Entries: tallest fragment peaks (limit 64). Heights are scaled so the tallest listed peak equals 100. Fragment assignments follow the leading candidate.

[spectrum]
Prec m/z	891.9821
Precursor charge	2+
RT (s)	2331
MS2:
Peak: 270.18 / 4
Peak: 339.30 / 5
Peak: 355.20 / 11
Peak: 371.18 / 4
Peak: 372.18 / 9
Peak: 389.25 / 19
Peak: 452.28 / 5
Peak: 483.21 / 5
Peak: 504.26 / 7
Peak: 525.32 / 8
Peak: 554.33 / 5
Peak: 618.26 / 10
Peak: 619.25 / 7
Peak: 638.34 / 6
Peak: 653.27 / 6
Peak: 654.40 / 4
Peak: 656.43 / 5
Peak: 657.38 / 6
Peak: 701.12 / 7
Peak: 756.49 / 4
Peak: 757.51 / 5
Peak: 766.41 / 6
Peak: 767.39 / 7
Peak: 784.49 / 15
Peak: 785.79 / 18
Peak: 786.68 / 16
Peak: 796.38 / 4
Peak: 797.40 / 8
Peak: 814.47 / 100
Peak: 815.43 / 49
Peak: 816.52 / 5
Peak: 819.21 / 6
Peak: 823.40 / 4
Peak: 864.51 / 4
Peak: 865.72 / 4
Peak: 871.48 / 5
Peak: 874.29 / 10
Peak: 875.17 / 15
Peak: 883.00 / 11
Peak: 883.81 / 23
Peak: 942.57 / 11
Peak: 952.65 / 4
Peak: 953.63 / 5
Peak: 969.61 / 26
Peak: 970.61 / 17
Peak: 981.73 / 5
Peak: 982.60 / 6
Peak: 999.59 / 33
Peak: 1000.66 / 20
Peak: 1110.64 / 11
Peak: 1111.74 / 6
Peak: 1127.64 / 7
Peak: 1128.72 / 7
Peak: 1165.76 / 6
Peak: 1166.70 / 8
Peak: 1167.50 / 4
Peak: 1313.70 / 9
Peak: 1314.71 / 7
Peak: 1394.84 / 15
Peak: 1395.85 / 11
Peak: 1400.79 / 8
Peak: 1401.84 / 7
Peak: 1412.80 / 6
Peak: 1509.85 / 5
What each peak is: {"270.18": "b3", "355.20": "a4", "371.18": "y3-H2O", "372.18": "y3-NH3", "389.25": "y3", "452.28": "b5-H2O", "504.26": "y4", "618.26": "y5", "638.34": "b6-H2O", "656.43": "b6", "657.38": "y11^2+", "701.12": "y12^2+", "756.49": "a7", "757.51": "y13^2+", "766.41": "b7-H2O", "767.39": "b7-NH3", "784.49": "b7", "796.38": "y7-H2O", "797.40": "y7-NH3", "814.47": "y7", "815.43": "y7 isotope", "883.00": "prec-H2O^2+", "883.81": "prec-NH3^2+", "942.57": "y8", "952.65": "b9-NH3", "969.61": "b9", "970.61": "b9 isotope", "982.60": "y9-NH3", "999.59": "y9", "1000.66": "y9 isotope", "1110.64": "y10-NH3", "1111.74": "y10-NH3 isotope", "1127.64": "y10", "1165.76": "b11", "1313.70": "y11", "1314.71": "y11 isotope", "1394.84": "b13", "1395.85": "b13 isotope", "1400.79": "y12", "1401.84": "y12 isotope"}
ID: VLGLSWQGKPVNDNQK, probability 99%
Calculated mass: 1781.9424 Da
Precursor mass error: +4.0 ppm
Share of listed intensity explained: 76%
Bonds covered: 10 of 15
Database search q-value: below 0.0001
Protein: 2',3'-cyclic-nucleotide 2'-phosphodiesterase (H641_09413, U1G9W0)
Species: Cutibacterium granulosum
Neutral mass: 1781.950 Da

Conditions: The specimen is from Cutibacterium granulosum DSM 20700. The proteins underwent trypsin digestion. Peptides were fragmented with CID and the spectra were recorded on Orbitrap Fusion Lumos. Expect fragment mass errors of up to 0.5 m/z.